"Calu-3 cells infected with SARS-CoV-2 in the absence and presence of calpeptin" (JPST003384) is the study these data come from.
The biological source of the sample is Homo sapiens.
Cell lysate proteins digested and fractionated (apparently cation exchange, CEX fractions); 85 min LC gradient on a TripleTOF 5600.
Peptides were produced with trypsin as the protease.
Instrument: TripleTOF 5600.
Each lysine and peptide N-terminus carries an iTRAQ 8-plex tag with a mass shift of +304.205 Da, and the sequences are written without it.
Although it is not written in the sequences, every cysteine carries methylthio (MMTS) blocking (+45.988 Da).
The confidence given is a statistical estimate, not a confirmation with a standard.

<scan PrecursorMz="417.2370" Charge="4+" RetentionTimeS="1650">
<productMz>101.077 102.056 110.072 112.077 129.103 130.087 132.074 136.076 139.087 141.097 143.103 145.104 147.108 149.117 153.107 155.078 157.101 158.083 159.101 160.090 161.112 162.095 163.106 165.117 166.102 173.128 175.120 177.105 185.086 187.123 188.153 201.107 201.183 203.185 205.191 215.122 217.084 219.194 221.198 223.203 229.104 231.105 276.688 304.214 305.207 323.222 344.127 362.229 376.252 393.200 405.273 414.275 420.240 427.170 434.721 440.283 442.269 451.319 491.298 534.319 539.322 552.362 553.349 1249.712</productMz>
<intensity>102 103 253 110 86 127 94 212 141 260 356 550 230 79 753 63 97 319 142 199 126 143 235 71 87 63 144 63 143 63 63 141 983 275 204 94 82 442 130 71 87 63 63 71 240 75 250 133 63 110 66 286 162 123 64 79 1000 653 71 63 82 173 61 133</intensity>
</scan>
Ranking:
1. HPMDTEVTK: good, 90%
PTMs: only the fixed ones
Calculated monoisotopic mass: 1664.9017 Da
Cleavages seen: 5 of 8
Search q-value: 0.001
Protein: AP-2 complex subunit alpha-2 (AP2A2, O94973)
Peak labels:
y1	451.319
y2	552.362
y2^2+	276.688
b1	442.269
b2	539.322
b4^2+	393.200
b5-18^2+	434.721
a1	414.275
internal PMD	344.127
imm. E	102.056
imm. H	110.072